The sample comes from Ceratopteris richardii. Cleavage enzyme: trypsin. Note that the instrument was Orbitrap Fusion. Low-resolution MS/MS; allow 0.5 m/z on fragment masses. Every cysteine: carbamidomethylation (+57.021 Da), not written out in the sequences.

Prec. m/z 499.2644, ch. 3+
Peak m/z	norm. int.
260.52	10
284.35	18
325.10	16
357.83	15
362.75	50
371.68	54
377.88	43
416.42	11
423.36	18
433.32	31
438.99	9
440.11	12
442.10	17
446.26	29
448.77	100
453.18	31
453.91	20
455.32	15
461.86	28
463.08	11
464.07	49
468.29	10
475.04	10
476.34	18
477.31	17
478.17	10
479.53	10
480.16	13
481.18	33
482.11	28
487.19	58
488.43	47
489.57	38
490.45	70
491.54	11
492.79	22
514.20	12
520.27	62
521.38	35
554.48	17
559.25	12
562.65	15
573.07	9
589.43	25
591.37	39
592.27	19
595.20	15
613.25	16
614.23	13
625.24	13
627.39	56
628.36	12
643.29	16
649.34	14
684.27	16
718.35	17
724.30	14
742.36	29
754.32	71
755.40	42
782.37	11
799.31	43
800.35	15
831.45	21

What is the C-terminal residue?
Lysine, symbol K.

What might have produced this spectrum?
ERVEVEYAPLYK
Confidence in the match: confident, 99%
Other contenders: none close

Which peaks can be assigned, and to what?
371.68: b6²⁺; 377.88: y6²⁺; 423.36: y3; 453.18: b7²⁺; 514.20: b4; 520.27: y4; 591.37: y5; 592.27: y5+i; 613.25: b5; 742.36: b6; 754.32: y6; 755.40: y6+i

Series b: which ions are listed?
b4, b5, b6 and b7.

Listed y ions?
y3, y4, y5 and y6.